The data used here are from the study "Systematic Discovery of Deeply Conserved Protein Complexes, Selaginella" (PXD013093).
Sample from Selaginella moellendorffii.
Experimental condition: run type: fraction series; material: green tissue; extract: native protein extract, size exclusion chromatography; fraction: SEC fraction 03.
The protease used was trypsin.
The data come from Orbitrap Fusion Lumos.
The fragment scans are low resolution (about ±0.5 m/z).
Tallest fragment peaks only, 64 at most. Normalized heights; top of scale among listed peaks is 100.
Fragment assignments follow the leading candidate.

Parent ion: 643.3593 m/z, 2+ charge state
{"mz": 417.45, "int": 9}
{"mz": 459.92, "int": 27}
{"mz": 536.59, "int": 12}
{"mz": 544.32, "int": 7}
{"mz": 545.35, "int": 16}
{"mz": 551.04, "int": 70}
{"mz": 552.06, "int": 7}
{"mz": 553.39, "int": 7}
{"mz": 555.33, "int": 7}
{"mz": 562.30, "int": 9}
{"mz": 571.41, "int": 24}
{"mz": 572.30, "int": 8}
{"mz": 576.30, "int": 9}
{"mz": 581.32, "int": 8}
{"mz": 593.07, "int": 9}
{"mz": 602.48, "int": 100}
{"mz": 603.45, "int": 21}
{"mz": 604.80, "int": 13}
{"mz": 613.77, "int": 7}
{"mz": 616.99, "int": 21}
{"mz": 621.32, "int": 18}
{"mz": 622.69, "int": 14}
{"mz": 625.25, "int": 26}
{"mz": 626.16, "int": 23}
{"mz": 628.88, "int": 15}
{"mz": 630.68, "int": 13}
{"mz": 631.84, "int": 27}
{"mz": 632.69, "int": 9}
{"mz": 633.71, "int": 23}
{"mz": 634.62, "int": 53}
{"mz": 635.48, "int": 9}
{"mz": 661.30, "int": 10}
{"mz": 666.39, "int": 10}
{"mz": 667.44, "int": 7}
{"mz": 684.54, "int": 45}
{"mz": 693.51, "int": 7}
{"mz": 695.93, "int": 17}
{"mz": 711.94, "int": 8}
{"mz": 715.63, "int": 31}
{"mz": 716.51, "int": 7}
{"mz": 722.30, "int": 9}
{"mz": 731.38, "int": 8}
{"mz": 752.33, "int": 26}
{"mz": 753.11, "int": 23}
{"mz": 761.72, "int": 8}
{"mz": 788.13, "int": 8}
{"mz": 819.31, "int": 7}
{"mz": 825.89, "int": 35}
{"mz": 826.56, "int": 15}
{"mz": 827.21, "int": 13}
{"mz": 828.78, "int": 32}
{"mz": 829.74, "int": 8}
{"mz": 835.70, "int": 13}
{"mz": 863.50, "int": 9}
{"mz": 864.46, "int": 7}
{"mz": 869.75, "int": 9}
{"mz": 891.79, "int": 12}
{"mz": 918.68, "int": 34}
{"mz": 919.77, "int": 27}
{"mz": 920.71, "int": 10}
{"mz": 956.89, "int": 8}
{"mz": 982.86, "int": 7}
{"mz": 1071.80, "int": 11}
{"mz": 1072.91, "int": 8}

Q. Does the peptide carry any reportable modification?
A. Negative.

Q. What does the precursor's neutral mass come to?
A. The expression (m/z − 1.00728) × 2 evaluates to 1284.704 Da.

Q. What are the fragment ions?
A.
ion	m/z
y3	417.45
y4	545.35
y5	602.48
y6	715.63
y7	828.78
y10	1071.80
y10 2+	536.59
b6	571.41
b7	684.54
b9	869.75
b10	982.86
b6-H2O	553.39
precursor-H2O 2+	634.62
b6 isotope	572.30
y5 isotope	603.45
y6 isotope	716.51
y7 isotope	829.74
y10 isotope	1072.91

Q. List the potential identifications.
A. ITDGALLGQIER
Match confidence: 99%

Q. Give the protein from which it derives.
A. Coatomer subunit gamma (SELMODRAFT_185391, D8T4Q4), residues 135 to 146; number of other genes with the same peptide: 1.

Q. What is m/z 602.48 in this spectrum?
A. The ion y5 accounts for m/z 602.48: the last 5 residues (GQIER), charge 1+.